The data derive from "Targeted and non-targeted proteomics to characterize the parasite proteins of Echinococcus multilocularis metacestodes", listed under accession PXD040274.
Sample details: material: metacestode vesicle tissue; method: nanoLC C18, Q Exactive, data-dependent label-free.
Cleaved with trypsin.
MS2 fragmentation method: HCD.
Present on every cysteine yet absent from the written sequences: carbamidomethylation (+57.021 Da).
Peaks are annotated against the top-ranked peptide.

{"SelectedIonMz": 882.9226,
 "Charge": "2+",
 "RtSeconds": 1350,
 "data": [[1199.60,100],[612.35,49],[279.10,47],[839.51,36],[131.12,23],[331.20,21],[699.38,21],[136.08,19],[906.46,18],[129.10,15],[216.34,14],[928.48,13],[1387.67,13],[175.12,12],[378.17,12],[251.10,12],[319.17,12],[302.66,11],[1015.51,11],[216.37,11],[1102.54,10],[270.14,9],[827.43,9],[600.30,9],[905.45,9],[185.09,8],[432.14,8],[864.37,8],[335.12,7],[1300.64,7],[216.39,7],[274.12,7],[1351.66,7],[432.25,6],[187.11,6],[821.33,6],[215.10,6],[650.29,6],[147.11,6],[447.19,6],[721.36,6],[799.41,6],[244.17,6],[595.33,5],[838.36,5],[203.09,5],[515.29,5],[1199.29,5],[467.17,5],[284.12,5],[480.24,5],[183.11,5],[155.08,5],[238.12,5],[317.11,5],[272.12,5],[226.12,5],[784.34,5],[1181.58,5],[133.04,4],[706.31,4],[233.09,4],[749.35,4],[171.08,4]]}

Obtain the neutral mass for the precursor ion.
With 1.00728 as the proton mass, (m/z − 1.00728) × 2 = 1763.831 Da.

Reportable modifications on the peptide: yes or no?
No modification to report.

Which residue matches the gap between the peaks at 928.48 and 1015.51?
Taking the difference yields 87.03, in agreement with serine (S), residue mass 87.03.

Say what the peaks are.
175.12	y(1)
319.17	y(3)
515.29	y(5)
612.35	y(6)
699.38	y(7)
827.43	y(8)
928.48	y(9)
1015.51	y(10)
1102.54	y(11)
1199.60	y(12)
600.30	y(12)^2+
1300.64	y(13)
1387.67	y(14)
279.10	b(2)
378.17	b(3)
595.33	y(6)-17
1181.58	y(12)-18
447.19	b(4)-18
251.10	a(2)
185.09	int. PS
187.11	int. VS
215.10	int. DV
272.12	int. PSS
136.08	immonium Y

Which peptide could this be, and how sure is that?
YDVSTPSSTQSPPVGSR
Match confidence: 99%
Next best: none

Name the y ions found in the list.
y1, y3, y5, y6, y7, y8, y9, y10, y11, y12, y13 and y14.

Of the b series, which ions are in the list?
b2 and b3.

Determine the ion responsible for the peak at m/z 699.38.
m/z 699.38 is assigned as y(7), that is, the last 7 residues (SPPVGSR), charge 1+.

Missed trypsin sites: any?
Zero.